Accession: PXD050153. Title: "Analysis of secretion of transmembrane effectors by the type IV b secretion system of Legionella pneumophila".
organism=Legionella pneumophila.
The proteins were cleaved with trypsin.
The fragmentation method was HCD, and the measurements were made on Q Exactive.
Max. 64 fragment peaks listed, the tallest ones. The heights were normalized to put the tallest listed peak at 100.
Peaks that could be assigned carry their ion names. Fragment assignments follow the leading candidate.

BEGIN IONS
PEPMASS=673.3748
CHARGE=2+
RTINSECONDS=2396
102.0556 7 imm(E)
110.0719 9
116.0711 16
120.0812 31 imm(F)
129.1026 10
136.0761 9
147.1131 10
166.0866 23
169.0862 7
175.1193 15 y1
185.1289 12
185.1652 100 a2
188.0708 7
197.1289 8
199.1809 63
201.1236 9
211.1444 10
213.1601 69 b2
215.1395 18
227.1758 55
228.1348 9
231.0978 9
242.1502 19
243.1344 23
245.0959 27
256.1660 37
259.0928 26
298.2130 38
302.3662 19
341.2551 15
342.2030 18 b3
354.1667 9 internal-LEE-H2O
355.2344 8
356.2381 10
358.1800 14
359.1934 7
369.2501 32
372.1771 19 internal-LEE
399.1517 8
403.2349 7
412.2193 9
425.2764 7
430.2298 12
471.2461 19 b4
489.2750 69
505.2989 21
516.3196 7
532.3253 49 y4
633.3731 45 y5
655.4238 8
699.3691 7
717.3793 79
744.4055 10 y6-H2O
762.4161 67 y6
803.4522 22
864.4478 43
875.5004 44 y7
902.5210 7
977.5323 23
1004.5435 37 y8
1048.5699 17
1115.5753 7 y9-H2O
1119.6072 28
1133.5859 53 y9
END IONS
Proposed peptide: VLEEIETPLFR
Chance of being right: 0.99
Calculated monoisotopic mass: 1344.7289 Da; Precursor error: +4.6 ppm; Explained intensity: 39%; Cleavages seen: 7 of 10; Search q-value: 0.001; Neutral mass: 1344.735 Da; Termini: one end was not made by the enzyme